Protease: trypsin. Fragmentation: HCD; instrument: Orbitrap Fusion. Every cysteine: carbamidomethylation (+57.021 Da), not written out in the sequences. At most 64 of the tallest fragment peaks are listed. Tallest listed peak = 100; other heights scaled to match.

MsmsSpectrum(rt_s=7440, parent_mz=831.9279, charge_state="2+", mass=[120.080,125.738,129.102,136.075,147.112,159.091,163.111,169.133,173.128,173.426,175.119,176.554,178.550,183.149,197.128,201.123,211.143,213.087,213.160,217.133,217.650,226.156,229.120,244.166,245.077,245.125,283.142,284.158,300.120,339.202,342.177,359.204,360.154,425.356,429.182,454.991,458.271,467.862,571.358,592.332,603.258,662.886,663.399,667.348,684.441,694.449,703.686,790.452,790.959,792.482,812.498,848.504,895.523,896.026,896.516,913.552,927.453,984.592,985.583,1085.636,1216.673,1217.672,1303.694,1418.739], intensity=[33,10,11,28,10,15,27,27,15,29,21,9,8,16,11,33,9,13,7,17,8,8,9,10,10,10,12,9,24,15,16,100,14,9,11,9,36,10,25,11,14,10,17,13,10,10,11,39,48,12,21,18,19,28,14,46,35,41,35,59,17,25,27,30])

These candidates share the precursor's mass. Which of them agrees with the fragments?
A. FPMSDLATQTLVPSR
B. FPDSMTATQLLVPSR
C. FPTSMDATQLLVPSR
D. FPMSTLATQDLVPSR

Pick B, FPDSMTATQLLVPSR.

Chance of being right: 99%
Peak identities: 120.080: Imm-F; 169.133: int(VP-CO); 175.119: y1+; 197.128: int(VP); 213.087: int(PD); 213.160: int(LV); 217.133: a2+; 245.125: b2+; 284.158: int(VPS); 300.120: int(PDS); 342.177: y3-NH3+; 359.204: y3+; 360.154: b3+; 429.182: b4-H2O+; 458.271: y4+; 571.358: y5+; 684.441: y6+; 812.498: y7+; 895.523: y8-H2O+; 896.516: y8-NH3+; 913.552: y8+; 984.592: y9+; 1085.636: y10+; 1216.673: y11+; 1303.694: y12+; 1418.739: y13+